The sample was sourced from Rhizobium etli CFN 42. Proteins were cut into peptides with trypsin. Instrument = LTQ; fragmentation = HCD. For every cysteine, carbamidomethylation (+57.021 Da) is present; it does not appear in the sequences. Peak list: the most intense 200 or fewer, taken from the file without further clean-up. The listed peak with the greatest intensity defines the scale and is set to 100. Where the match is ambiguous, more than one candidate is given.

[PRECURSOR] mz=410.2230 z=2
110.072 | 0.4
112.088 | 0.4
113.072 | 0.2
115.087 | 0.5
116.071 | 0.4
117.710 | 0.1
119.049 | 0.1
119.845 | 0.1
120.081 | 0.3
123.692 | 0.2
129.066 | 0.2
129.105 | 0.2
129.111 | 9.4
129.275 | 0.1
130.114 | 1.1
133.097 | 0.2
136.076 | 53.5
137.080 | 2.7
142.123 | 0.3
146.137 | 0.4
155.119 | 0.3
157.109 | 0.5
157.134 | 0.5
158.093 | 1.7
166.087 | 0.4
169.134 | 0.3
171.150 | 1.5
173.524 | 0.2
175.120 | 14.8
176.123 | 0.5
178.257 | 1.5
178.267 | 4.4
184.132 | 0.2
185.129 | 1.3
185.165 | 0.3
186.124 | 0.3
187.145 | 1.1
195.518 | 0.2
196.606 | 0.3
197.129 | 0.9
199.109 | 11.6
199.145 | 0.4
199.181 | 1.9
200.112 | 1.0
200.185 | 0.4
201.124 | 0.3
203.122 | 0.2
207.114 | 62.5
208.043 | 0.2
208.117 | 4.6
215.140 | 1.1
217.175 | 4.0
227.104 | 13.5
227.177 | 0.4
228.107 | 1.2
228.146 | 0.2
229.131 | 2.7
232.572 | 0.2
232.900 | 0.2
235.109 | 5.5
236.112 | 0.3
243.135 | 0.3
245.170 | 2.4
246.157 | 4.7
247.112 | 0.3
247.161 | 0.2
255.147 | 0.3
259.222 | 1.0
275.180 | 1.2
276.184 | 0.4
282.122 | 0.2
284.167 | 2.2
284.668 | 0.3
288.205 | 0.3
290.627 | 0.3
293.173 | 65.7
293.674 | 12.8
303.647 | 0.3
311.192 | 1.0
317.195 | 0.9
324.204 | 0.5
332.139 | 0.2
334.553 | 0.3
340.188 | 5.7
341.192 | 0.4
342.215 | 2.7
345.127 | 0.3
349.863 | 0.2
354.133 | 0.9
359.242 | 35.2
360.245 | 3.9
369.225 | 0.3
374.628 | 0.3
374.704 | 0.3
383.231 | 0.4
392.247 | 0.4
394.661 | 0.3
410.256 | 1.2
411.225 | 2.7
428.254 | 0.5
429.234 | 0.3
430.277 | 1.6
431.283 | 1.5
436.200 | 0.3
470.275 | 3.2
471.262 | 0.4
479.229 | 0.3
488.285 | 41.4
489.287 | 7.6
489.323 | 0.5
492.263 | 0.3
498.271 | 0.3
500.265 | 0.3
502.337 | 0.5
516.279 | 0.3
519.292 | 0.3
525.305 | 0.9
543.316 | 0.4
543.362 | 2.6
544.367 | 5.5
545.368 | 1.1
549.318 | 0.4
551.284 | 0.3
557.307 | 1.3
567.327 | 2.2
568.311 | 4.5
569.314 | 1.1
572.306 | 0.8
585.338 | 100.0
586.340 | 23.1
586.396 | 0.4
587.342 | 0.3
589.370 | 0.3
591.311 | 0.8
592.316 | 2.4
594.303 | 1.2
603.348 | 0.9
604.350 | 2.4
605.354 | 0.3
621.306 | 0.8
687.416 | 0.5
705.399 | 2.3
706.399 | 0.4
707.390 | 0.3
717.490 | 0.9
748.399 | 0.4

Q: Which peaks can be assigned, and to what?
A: y1 (175.120) | y2 (246.157) | y3 (359.242) | y4 (488.285) | y5 (585.338) | y5 2+ (293.173) | y6 (748.399) | y6 2+ (374.704) | b2 (235.109) | y1-H2O (157.109) | y1-NH3 (158.093) | y2-H2O (228.146) | y2-NH3 (229.131) | y3-NH3 (342.215) | y4-H2O (470.275) | y4-NH3 (471.262) | y5-H2O (567.327) | y5-NH3 (568.311) | y5-H2O 2+ (284.167) | a2 (207.114) | LA-CO internal (157.134) | LA internal (185.129) | PE-CO internal (199.109) | EL-CO internal (215.140) | PE internal (227.104) | EL internal (243.135) | PEL internal (340.188) | PELA internal (411.225) | Imm-R-NH3 (112.088) | Imm-Y (136.076) | Imm-Y M+1 (137.080) | y1 M+1 (176.123) | PE-CO internal M+1 (200.112) | a2 M+1 (208.117) | PE internal M+1 (228.107) | b2 M+1 (236.112) | y2 M+1 (247.161) | y5-H2O 2+ M+1 (284.668) | y5 2+ M+1 (293.674) | PEL internal M+1 (341.192) | y3 M+1 (360.245) | y4 M+1 (489.287) | y5-NH3 M+1 (569.314) | y5 M+1 (586.340) | y5 M+2 (587.342)

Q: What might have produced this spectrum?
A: AYPELAR (0.99)

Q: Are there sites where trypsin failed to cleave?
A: No.

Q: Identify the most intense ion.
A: m/z 585.338 represents y5, namely the last 5 residues (PELAR), charge 1+.